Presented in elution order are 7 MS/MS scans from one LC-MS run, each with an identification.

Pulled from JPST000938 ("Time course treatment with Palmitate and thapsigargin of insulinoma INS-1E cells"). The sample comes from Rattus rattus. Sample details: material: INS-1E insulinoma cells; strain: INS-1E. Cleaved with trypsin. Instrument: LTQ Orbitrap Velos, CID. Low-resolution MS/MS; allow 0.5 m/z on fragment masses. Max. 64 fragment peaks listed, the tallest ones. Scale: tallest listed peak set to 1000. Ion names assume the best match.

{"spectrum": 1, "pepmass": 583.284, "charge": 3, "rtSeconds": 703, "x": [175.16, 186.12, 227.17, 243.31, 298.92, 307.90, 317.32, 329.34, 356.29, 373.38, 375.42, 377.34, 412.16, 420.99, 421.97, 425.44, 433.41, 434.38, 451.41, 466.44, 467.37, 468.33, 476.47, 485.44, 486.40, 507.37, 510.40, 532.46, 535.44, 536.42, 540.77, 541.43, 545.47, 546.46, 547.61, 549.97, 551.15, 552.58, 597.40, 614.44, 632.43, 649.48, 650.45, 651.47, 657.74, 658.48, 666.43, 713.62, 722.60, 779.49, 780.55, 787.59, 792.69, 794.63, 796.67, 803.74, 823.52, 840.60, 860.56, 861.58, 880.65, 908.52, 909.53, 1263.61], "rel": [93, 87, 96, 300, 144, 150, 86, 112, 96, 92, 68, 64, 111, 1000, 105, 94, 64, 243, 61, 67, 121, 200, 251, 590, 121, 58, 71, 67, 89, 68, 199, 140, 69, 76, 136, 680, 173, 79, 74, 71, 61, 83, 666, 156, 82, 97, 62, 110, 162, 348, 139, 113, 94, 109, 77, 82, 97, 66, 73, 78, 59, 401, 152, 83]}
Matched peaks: y1 = 175.16, y4^2+ = 243.31, y5^2+ = 307.90, y7^2+ = 420.99, b1 = 434.38, y4-H2O = 467.37, y4-NH3 = 468.33, y8-H2O^2+ = 476.47, y4 or y8^2+ = 485.44, a2 = 507.37, b2 = 535.44, y9^2+ = 549.97, y5-NH3 = 597.40, y5 = 614.44, b3 = 650.45, b3 13C = 651.47, y11^2+ = 657.74, b4 = 779.49, b4 13C = 780.55, b11^2+ = 787.59, y7-NH3 = 823.52, y7 = 840.60, b5 = 908.52, b5 13C = 909.53, b8 = 1263.61
Peptide: (itraq8)-ETDEEPEEPGRR
Reliability: confident, 99%
Other contenders: none found

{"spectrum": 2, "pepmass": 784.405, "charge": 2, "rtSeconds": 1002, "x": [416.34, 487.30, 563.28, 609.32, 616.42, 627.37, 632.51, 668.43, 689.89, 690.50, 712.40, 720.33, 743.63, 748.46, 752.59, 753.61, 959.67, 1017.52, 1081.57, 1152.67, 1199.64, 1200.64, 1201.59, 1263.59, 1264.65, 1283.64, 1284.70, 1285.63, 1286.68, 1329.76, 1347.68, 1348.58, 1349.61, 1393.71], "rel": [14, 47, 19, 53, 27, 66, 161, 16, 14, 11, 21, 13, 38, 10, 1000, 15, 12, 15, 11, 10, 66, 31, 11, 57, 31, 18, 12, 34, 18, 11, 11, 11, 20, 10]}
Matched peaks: y3 = 416.34, y4 = 487.30, y5 = 616.42, y8^2+ = 632.51, b6 = 1081.57, y8 = 1263.59, y8 13C = 1264.65
Peptide: (ac)-M(ox)DSQK(itraq8)EALQR
Reliability: probable, 90%
Other contenders: none found

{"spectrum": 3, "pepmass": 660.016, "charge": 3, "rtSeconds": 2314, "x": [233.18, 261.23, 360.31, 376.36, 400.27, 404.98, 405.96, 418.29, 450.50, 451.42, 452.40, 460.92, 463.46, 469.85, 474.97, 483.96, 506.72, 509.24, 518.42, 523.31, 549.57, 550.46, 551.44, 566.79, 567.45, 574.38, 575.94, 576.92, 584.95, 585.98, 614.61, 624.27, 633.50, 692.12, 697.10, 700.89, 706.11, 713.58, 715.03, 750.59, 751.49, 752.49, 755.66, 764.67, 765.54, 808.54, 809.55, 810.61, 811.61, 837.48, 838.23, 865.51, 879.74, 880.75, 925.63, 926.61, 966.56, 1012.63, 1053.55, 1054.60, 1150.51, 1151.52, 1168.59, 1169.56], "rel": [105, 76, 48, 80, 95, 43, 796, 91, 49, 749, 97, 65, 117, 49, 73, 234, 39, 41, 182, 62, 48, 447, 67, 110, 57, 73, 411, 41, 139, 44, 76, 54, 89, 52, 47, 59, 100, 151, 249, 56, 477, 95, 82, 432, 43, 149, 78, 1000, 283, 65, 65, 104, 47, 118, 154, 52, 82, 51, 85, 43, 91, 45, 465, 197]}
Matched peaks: b1 = 376.36, y4^2+ = 405.96, y1 = 451.42, y1 13C = 452.40, y5^2+ = 463.46, b7-H2O^2+ = 474.97, b7^2+ = 483.96, b8-H2O^2+ = 518.42, b2 = 523.31, y2 = 550.46, y2 13C = 551.44, b9-H2O^2+ = 575.94, b9^2+ = 584.95, y9^2+ = 614.61, b10^2+ = 633.50, b11-H2O^2+ = 706.11, y3 = 713.58, b11^2+ = 715.03, b4 = 751.49, b4 13C = 752.49, b12-H2O^2+ = 755.66, b12^2+ = 764.67, b5 = 808.54, b5 13C = 809.55, y4 = 810.61, y4 13C = 811.61, b6 = 865.51, y5 = 925.63, y5 13C = 926.61, b7 = 966.56, y6 = 1012.63, b8 = 1053.55, b8 13C = 1054.60, b9 = 1168.59, b9 13C = 1169.56
Peptide: (itraq8)-AM(ox)DIGGTSDPYVK(itraq8)
Reliability: confident, 99%
Other contenders: none found

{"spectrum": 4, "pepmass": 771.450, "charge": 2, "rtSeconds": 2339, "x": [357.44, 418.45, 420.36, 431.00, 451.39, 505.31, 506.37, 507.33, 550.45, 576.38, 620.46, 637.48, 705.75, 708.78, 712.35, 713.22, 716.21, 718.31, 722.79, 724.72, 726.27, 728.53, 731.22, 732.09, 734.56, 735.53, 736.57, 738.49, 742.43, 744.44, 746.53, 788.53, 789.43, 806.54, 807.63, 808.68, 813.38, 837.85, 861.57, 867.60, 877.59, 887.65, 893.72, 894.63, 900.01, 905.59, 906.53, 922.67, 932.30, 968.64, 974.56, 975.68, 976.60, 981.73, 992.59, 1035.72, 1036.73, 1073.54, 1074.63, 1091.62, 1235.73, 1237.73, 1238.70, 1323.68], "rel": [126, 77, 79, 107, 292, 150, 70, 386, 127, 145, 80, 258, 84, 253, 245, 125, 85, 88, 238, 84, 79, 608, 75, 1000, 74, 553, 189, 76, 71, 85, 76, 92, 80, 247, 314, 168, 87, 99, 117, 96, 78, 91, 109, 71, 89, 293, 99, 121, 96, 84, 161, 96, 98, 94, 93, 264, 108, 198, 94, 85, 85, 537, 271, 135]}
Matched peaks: y1 = 451.39, b2 = 507.33, y2 = 550.45, b3 = 620.46, y3 = 637.48, b4 = 735.53, y4 = 736.57, b5-H2O = 788.53, b5 = 806.54, y5 = 807.63, y5 13C = 808.68, a6 = 877.59, b6-H2O = 887.65, b6 = 905.59, b6 13C = 906.53, y6 = 922.67, b7-H2O = 974.56, b7-H2O 13C = 975.68, b7 = 992.59, y7 = 1035.72, y7 13C = 1036.73, b8 = 1091.62
Peptide: (itraq8)-SDLDAVSVK(itraq8)
Reliability: confident, 99%
Other contenders: none found

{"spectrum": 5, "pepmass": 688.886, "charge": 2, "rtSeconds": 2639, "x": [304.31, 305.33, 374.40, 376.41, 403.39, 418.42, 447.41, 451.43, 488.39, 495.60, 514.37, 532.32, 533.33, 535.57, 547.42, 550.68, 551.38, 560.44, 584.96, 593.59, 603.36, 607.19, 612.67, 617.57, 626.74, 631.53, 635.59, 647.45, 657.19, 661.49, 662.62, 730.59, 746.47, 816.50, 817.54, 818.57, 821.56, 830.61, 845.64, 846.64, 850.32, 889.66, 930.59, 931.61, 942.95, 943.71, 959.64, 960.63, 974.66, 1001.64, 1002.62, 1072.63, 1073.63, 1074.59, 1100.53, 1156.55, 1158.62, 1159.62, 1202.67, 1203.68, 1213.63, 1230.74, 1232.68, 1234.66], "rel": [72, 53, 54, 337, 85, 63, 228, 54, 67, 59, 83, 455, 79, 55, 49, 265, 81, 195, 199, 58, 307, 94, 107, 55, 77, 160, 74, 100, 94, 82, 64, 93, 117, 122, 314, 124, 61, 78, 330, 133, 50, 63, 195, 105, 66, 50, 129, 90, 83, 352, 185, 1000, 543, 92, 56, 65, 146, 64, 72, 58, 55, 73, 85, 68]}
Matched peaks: y2 = 304.31, b1 = 376.41, y3 = 403.39, b2 = 447.41, y4-H2O = 514.37, y4 = 532.32, y4 13C = 533.33, b3 = 560.44, b4 = 631.53, y5 = 647.45, b5 = 730.59, y6 = 746.47, y7 = 817.54, y7 13C = 818.57, b6 = 845.64, b6 13C = 846.64, y8 = 930.59, y8 13C = 931.61, b7 = 974.66, y9 = 1001.64, y9 13C = 1002.62, b9 = 1202.67, b9 13C = 1203.68
Peptide: (itraq8)-AALAVDEVER
Reliability: confident, 99%
Other contenders: none found

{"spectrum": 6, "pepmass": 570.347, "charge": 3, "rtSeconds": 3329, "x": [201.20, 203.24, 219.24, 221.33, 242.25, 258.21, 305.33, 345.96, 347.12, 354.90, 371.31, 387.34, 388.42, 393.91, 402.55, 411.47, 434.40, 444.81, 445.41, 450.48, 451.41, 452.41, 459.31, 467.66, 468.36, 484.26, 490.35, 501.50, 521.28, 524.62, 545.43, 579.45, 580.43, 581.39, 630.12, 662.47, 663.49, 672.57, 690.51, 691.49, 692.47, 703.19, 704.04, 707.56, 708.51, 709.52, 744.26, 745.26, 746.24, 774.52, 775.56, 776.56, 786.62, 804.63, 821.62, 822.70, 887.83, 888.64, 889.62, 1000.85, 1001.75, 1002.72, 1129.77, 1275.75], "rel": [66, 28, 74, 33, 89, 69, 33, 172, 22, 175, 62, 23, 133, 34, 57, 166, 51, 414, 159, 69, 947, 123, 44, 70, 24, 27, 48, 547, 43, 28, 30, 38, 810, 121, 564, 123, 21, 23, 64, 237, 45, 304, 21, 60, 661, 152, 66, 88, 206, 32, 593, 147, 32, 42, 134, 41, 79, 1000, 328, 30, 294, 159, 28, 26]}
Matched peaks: y3^2+ = 354.90, b4^2+ = 388.42, y4^2+ = 411.47, b5^2+ = 444.81, y1 = 451.41, y1 13C = 452.41, b6^2+ = 501.50, y6^2+ = 524.62, y2 = 580.43, y2 13C = 581.39, b8^2+ = 630.12, b3 = 662.47, b3 13C = 663.49, y3-H2O = 690.51, y3-NH3 = 691.49, y3-NH3 13C = 692.47, y3 = 708.51, y3 13C = 709.52, b4 = 775.56, b4 13C = 776.56, y4 = 821.62, y4 13C = 822.70, b5 = 888.64, b5 13C = 889.62, b6 = 1001.75, b6 13C = 1002.72, b7 = 1129.77, y8 = 1275.75
Peptide: (itraq8)-ELDILLQEK(itraq8)
Reliability: confident, 99%
Other contenders: none found

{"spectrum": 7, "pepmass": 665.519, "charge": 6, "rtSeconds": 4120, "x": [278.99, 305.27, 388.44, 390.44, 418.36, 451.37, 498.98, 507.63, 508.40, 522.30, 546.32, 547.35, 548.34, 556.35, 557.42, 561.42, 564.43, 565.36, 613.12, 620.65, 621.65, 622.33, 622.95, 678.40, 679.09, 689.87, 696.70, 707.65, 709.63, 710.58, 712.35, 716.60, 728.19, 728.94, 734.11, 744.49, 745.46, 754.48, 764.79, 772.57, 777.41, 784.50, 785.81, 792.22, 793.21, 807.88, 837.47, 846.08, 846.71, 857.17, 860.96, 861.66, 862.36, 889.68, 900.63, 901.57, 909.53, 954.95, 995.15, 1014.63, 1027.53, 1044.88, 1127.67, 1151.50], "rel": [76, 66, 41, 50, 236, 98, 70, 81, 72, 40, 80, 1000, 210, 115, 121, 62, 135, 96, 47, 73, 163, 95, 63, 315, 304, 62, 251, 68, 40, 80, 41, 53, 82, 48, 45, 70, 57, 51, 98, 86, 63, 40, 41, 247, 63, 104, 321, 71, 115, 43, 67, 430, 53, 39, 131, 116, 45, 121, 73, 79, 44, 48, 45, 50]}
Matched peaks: y2-NH3 = 305.27, a1 = 390.44, b1 = 418.36, y7^2+ = 451.37, b2 = 547.35, b2 13C = 548.34, y4 = 556.35, y9^2+ = 557.42, b8^2+ = 564.43, y11^2+ = 678.40, y12^2+ = 728.19, y6-H2O = 754.48, y16^3+ = 764.79, y6 = 772.57, y13^2+ = 792.22, y17^3+ = 807.88, b8 = 1127.67
Peptide: (itraq8)-IEPPDTGLYYDEYLK(itraq8)QVIEVLETDPHFR
Reliability: confident, 99%
Other contenders: none found